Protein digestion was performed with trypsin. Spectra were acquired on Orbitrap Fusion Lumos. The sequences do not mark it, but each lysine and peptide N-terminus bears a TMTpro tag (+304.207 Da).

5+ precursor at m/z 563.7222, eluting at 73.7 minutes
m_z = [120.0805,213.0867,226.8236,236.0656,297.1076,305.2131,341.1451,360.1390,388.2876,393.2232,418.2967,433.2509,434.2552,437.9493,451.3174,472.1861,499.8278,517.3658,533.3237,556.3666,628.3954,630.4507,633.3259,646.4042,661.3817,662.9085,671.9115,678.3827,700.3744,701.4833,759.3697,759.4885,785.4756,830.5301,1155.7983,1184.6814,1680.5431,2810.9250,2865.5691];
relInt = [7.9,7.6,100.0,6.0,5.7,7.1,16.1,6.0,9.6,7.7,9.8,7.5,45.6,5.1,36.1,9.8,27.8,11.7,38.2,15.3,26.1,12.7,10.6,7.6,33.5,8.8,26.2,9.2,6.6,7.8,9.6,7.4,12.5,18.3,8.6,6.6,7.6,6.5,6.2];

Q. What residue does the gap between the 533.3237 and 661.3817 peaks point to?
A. A gap of 128.0580 fits glutamine (Q), residue mass 128.0586.

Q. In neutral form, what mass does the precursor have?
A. Result 2813.575 Da; calc: (m/z − 1.00728) × 5.

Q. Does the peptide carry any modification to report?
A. Negative.

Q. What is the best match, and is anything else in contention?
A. EVQPDQMINISGSLDKK 0.98

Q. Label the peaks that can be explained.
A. 213.0867 internal-PD, 305.2131 cleaved tag, 341.1451 internal-QPD, 434.2552 b1, 451.3174 y1, 472.1861 internal-PDQM, 499.8278 y3++, 533.3237 b2, 556.3666 y4++, 628.3954 y6++, 661.3817 b3, 662.9085 y7-H2O++, 671.9115 y7++, 785.4756 y9++